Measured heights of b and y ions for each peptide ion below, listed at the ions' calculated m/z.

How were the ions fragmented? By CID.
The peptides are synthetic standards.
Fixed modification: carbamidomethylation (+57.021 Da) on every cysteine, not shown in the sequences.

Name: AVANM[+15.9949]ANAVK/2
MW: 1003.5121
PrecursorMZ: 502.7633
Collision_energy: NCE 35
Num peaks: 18
147.113 4 y1+
171.113 12 b2+
242.150 6 b3+
246.181 6 y2+
317.218 8 y3+
325.171 2 y6++
356.193 12 b4+
382.192 7 y7++
417.711 100 y8++
431.261 11 y4+
467.245 15 y9++
574.265 3 b6+
649.334 9 y6+
688.308 5 b7+
759.345 4 b8+
763.377 24 y7+
834.414 68 y8+
858.414 16 b9+

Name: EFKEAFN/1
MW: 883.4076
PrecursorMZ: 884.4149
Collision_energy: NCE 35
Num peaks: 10
277.118 3 b2+
280.129 5 y2+
351.166 5 y3+
405.213 2 b3+
480.209 3 y4+
534.256 12 b4+
605.293 14 b5+
608.304 38 y5+
752.361 100 b6+
755.372 14 y6+

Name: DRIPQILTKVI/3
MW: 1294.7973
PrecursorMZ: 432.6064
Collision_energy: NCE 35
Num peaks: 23
132.102 4 y1+
230.660 3 y4++
231.170 3 y2+
241.640 3 b4++
272.135 2 b2+
287.202 48 y5++
305.669 64 b5++
343.744 18 y6++
359.265 7 y3+
362.211 72 b6++
385.219 17 b3+
418.753 76 b7++
456.300 7 y8++
460.313 74 y4+
469.277 10 b8++
482.272 1 b4+
512.842 2 y9++
533.324 9 b9++
573.397 100 y5+
582.859 50 b10++
610.331 64 b5+
686.481 34 y6+
723.415 31 b6+

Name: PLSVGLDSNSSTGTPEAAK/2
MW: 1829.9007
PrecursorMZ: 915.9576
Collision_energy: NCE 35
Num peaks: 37
289.187 9 y3+
298.176 9 b3+
397.245 8 b4+
418.230 2 y4+
454.266 6 b5+
515.282 100 y5+
567.350 14 b6+
575.273 2 y12++
616.330 12 y6+
673.352 47 y7+
682.377 45 b7+
689.328 2 y14++
717.839 4 y15++
767.373 17 y16++
769.409 13 b8+
774.399 26 y8+
810.889 35 y17++
861.431 28 y9+
867.431 7 y18++
883.452 10 b9+
948.463 36 y10+
970.484 9 b10+
1057.516 6 b11+
1062.506 29 y11+
1149.538 77 y12+
1158.564 6 b12+
1215.585 4 b13+
1264.565 79 y13+
1316.633 36 b14+
1377.649 20 y14+
1413.686 1 b15+
1434.671 67 y15+
1533.739 17 y16+
1542.728 11 b16+
1613.765 6 b17+
1620.771 14 y17+
1684.802 9 b18+

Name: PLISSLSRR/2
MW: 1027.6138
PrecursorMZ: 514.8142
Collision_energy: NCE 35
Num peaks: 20
175.119 100 y1+
211.144 92 b2+
309.688 4 y5++
324.228 64 b3+
331.220 8 y2+
353.204 8 y6++
409.746 52 y7++
411.260 16 b4+
418.252 20 y3+
427.758 12 b8++
466.288 34 y8++
498.292 36 b5+
531.336 16 y4+
611.376 14 b6+
618.368 22 y5+
698.408 6 b7+
705.400 32 y6+
818.484 32 y7+
854.509 86 b8+
931.568 2 y8+

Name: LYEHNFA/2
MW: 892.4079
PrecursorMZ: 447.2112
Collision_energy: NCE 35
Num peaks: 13
237.123 11 y2+
277.155 39 b2+
329.153 3 b5++
351.166 6 y3+
390.669 11 y6++
402.687 70 b6++
406.197 4 b3+
488.225 7 y4+
543.256 6 b4+
617.268 100 y5+
657.299 11 b5+
780.331 27 y6+
804.367 19 b6+

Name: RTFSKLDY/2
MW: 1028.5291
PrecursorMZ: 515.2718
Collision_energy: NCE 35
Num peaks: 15
182.081 8 y1+
297.108 16 y2+
310.679 3 b5++
367.221 10 b6++
386.697 1 y6++
405.224 5 b3+
410.192 3 y3+
424.735 100 b7++
492.257 26 b4+
538.287 2 y4+
620.352 24 b5+
625.319 3 y5+
733.436 27 b6+
848.462 5 b7+
873.435 1 y7+

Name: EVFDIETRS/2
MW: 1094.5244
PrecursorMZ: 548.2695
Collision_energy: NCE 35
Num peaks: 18
229.118 10 b2+
262.151 10 y2+
303.166 1 y5++
363.199 35 y3+
376.187 4 b3+
434.214 24 y7++
483.748 10 y8++
491.214 6 b4+
492.241 100 y4+
495.748 71 b8++
604.298 11 b5+
605.325 25 y5+
720.352 22 y6+
733.340 5 b6+
834.388 3 b7+
867.421 35 y7+
966.489 3 y8+
990.489 1 b8+

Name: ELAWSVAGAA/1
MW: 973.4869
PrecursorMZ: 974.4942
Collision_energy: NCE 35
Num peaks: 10
388.219 3 y5+
475.251 10 y6+
500.250 10 b4+
587.282 1 b5+
661.330 18 y7+
686.351 18 b6+
732.367 9 y8+
757.388 24 b7+
814.409 15 b8+
885.446 100 b9+

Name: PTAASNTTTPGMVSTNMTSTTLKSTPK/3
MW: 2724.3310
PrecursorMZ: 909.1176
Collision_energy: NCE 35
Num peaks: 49
270.145 2 b3+
337.216 2 y6++
341.182 6 b4+
345.213 2 y3+
428.214 2 b5+
432.245 4 y4+
438.263 2 y8++
481.779 2 y9++
532.303 3 y10++
542.257 12 b6+
560.340 4 y5+
597.824 1 y11++
643.305 4 b7+
654.845 5 y12++
673.424 3 y6+
705.369 6 y13++
744.352 6 b8+
748.885 12 y14++
774.472 5 y7+
798.419 5 y15++
845.400 19 b9+
863.939 5 y16++
875.520 7 y8+
892.450 14 y17++
940.976 100 y18++
942.453 41 b10+
962.552 11 y9+
991.500 37 y19++
999.474 5 b11+
1042.024 69 y20++
1063.599 18 y10+
1092.548 38 y21++
1130.515 3 b12+
1147.554 3 b23++
1149.569 44 y22++
1193.085 64 y23++
1194.640 45 y11+
1228.604 29 y24++
1229.583 22 b13+
1241.594 5 b25++
1264.123 30 y25++
1290.120 3 b26++
1308.683 5 y12+
1314.646 8 y26++
1316.615 2 b14+
1409.730 3 y13+
1496.762 7 y14+
1595.831 2 y15+
1880.946 3 y18+